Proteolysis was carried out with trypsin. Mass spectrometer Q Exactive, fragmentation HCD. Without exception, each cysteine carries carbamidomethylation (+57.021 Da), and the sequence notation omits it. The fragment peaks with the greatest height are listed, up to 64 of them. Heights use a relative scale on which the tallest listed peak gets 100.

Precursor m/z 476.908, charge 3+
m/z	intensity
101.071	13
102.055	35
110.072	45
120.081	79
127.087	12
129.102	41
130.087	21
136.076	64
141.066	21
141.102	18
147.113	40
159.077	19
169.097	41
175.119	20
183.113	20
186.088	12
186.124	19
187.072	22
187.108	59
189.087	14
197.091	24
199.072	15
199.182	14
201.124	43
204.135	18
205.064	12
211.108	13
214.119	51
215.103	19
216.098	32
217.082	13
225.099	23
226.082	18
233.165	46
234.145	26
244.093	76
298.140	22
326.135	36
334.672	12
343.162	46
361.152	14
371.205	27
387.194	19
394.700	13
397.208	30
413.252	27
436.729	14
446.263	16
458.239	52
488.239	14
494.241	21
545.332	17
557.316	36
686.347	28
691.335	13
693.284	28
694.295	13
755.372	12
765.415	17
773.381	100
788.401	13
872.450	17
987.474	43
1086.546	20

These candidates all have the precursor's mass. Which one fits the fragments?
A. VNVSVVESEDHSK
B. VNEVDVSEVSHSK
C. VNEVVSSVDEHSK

It is B, VNEVDVSEVSHSK. A count of matched b and y ions gives 4 for A, 14 for B and 8 for C.

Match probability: 0.99
Annotation:
m/z 147.11: y1 +K
m/z 234.15: y2 +S
m/z 371.21: y3 +H
m/z 458.24: y4 +S
m/z 686.35: y6 +EV
m/z 773.38: y7 +S
m/z 387.19: y7^2
m/z 872.45: y8 +V
m/z 436.73: y8^2
m/z 987.47: y9 +D
m/z 494.24: y9^2
m/z 1086.55: y10 +V
m/z 214.12: b2 +VN
m/z 343.16: b3 +E
m/z 129.10: y1-H2O
m/z 130.09: y1-NH3
m/z 334.67: y6-H2O^2
m/z 755.37: y7-H2O
m/z 197.09: b2-NH3
m/z 326.14: b3-NH3
m/z 186.12: a2
m/z 102.06: immonium E
m/z 110.07: immonium H
Likely interfering peptide: ADGYVLEGK (2+, m/z 476.25): b2 187.07, y2 204.14, b3 244.09, y4 446.26, y5 545.33, y7 765.42